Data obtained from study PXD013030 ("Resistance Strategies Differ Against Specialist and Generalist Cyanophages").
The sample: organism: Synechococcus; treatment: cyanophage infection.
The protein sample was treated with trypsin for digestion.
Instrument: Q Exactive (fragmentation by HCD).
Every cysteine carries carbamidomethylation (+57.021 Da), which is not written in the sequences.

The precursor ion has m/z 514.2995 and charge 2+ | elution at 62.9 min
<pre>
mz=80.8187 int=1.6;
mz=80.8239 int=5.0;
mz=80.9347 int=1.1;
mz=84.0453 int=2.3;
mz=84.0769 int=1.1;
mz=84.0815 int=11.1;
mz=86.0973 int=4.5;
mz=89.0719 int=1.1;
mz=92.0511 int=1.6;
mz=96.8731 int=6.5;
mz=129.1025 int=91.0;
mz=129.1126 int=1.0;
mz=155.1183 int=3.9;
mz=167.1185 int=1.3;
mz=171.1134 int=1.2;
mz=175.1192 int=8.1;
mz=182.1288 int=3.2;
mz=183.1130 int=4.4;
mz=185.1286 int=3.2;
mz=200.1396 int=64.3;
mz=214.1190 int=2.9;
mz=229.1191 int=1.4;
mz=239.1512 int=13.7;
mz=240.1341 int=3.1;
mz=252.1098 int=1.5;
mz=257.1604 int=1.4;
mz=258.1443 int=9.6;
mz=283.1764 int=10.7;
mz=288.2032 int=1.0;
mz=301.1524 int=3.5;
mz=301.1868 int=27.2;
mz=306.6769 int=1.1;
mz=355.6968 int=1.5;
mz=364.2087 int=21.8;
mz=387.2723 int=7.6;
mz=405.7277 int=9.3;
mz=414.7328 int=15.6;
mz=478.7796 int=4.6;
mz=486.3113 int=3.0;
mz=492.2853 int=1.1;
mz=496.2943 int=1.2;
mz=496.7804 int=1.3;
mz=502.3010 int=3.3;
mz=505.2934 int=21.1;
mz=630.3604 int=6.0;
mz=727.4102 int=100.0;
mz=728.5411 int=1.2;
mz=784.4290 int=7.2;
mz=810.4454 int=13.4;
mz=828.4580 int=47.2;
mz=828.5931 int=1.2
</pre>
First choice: AKTPQDVLR
Confidence in the match: 99%
Next best: n/a
Modified residues: none | Formula: C44H78N14O14 | Monoisotopic mass: 1026.5822 Da | Intensity explained: 69% | Bonds covered: 8 of 8 | Residues whose order the peaks leave open: none
Peak assignments: 84.05 immonium Q-NH3, 84.08 immonium K-NH3, 86.10 immonium L/I, 129.11 immonium R, 175.12 y1, 182.13 b2-H2O, 183.11 b2-NH3, 200.14 b2, 283.18 b3-H2O, 288.20 y2, 301.19 b3, 306.68 y5-H2O^2, 355.70 y6-NH3^2, 364.21 y6^2, 387.27 y3, 405.73 y7-H2O^2, 414.73 y7^2, 478.78 y8^2, 502.30 y4, 505.29 precursor-H2O^2, 630.36 y5, 727.41 y6, 810.45 y7-H2O, 828.46 y7